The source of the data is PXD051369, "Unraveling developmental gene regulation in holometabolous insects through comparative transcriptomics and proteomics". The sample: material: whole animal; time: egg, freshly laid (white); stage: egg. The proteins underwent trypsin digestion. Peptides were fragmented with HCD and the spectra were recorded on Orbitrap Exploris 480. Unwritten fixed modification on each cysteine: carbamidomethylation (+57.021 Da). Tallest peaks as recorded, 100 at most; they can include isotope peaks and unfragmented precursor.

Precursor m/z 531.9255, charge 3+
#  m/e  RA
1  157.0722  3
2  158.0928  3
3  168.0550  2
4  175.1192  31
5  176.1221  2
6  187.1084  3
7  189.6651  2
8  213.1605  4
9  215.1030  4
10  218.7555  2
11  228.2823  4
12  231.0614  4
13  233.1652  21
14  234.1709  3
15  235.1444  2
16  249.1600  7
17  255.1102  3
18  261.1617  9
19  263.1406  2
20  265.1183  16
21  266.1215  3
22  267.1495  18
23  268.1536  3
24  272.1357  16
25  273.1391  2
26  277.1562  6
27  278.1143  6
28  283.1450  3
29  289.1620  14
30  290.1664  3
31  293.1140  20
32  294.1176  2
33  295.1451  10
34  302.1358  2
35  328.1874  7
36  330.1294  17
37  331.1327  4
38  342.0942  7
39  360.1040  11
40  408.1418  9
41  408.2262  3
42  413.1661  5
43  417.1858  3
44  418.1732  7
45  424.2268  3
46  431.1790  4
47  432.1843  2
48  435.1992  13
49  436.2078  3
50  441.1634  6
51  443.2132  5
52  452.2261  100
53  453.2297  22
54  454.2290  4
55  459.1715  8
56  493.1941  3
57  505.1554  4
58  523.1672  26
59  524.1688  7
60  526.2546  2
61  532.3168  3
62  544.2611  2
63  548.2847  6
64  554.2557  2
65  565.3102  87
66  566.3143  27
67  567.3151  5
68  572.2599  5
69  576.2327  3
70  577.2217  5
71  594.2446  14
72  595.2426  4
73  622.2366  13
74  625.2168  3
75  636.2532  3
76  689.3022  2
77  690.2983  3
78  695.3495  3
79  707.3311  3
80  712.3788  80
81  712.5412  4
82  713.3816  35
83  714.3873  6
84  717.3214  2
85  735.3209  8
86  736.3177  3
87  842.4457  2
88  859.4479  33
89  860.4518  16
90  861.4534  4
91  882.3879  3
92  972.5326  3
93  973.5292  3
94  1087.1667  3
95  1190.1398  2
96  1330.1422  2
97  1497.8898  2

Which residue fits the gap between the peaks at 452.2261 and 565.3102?
Observed difference: 113.0841. Matching residue: leucine or isoleucine (L/I). Residue mass: 113.0841.

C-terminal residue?
The residue is arginine (R).

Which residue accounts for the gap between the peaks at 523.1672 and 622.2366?
The spacing comes out at 99.0694. That corresponds to valine (V), residue mass 99.0684.

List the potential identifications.
YEN[+0.9840]DVLFFIYNR - 99%

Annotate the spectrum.
- 158.0928: y1-NH3
- 175.1192: y1
- 176.1221: y1 isotope
- 187.1084: DV-CO internal
- 213.1605: VL internal
- 215.1030: DV internal
- 231.0614: N[+0.9840]D internal
- 233.1652: LF-CO internal
- 234.1709: LF-CO internal isotope
- 249.1600: IY-CO internal
- 261.1617: LF internal
- 265.1183: a2
- 266.1215: a2 isotope
- 267.1495: FF-CO internal
- 268.1536: FF-CO internal isotope
- 272.1357: y2-NH3
- 273.1391: y2-NH3 isotope
- 277.1562: IY internal
- 278.1143: YN internal
- 289.1620: y2
- 290.1664: y2 isotope
- 293.1140: b2
- 294.1176: b2 isotope
- 295.1451: FF internal
- 328.1874: DVL internal
- 330.1294: N[+0.9840]DV internal
- 331.1327: N[+0.9840]DV internal isotope
- 342.0942: EN[+0.9840]D-H2O internal
- 360.1040: EN[+0.9840]D internal
- 408.1418: b3
- 408.2262: LFF internal
- 424.2268: FIY internal
- 435.1992: y3-NH3
- 443.2132: N[+0.9840]DVL internal
- 452.2261: y3
- 453.2297: y3 isotope
- 454.2290: y3 2nd isotope
- 459.1715: EN[+0.9840]DV internal
- 505.1554: b4-H2O
- 523.1672: b4
- 524.1688: b4 isotope
- 526.2546: parent-NH3+++
- 548.2847: y4-NH3
- 565.3102: y4
- 566.3143: y4 isotope
- 567.3151: y4 2nd isotope
- 594.2446: a5
- 595.2426: a5 isotope
- 622.2366: b5
- 695.3495: y5-NH3
- 707.3311: a6
- 712.3788: y5
- 713.3816: y5 isotope
- 714.3873: y5 2nd isotope
- 735.3209: b6
- 736.3177: b6 isotope
- 859.4479: y6
- 860.4518: y6 isotope
- 861.4534: y6 2nd isotope
- 882.3879: b7
- 972.5326: y7
- 973.5292: y7 isotope

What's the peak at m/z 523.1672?
m/z 523.1672 is assigned as b4, that is, the first 4 residues (YEND), charge 1+.

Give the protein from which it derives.
Low molecular mass lipoprotein PBMHPC-21 (P09337), residues 212 to 223; the same sequence is also encoded elsewhere (other genes: 7).

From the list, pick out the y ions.
y1, y2, y3, y4, y5, y6 and y7.